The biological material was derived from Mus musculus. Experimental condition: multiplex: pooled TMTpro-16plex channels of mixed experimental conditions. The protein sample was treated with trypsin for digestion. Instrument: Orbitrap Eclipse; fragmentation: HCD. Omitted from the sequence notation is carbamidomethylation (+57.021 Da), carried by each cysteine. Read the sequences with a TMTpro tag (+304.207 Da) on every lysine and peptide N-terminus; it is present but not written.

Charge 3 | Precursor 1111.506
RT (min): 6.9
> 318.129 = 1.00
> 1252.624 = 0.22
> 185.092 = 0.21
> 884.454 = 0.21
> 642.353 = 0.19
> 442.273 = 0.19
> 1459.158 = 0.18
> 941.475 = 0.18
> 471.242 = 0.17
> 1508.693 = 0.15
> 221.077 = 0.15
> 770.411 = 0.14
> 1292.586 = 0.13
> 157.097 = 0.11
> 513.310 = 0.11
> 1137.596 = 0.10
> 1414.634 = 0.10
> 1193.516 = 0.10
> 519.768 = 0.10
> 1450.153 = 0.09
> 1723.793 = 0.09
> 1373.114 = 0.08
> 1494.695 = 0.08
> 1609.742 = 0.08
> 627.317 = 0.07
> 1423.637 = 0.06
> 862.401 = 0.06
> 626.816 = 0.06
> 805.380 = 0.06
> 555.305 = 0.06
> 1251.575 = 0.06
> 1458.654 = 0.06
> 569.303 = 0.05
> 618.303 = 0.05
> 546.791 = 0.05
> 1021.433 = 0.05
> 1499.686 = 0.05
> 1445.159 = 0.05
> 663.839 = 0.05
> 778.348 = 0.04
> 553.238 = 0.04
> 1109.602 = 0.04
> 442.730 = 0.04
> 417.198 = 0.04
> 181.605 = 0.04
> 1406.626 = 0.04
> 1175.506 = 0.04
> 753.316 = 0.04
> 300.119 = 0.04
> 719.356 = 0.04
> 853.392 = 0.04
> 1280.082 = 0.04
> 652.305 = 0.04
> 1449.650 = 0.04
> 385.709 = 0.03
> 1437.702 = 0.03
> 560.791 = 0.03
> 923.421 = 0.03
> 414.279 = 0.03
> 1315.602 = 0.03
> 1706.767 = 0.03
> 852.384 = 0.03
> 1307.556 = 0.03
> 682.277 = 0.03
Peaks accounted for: 221.077: y2 +SD, 318.129: y3 +P, 417.198: y4 +V, 442.273: b1 +H, 513.310: b2 +A, 642.353: b3 +E, 770.411: b4 +Q, 385.709: b4^2+, 884.454: b5 +N, 442.730: b5^2+, 941.475: b6 +G, 471.242: b6^2+, 519.768: b7^2+ +P, 1137.596: b8 +V, 569.303: b8^2+, 1252.624: b9 +D, 626.816: b9^2+, 1437.702: b11 +GQ, 719.356: b11^2+, 1609.742: b13 +GD, 805.380: b13^2+, 1723.793: b14 +N, 862.401: b14^2+, 1458.654: b27^2+, 300.119: y3-18, 560.791: b8-17^2+, 618.303: b9-17^2+, 1706.767: b14-17, 853.392: b14-18^2+, 1414.634: b26-17^2+, 1449.650: b27-18^2+, 1450.153: b27-17^2+, 1499.686: b28-17^2+, 414.279: a1, 1109.602: a8, 157.097: int(PS-28), 185.092: int(PS), 627.317: b9^2+ 13C, 1459.158: b27^2+ 13C
Ranked matches:
1. HAEQNGPVDGQGDNPGSQAAEHGADTAVPSD	confident
Modified residues: only the fixed ones; Calculated monoisotopic mass: 3331.4898 Da; Intensity explained: 76%; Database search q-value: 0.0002; From protein: Heat shock 70 kDa protein 4 (Hspa4, Q61316); Position in protein: 800-830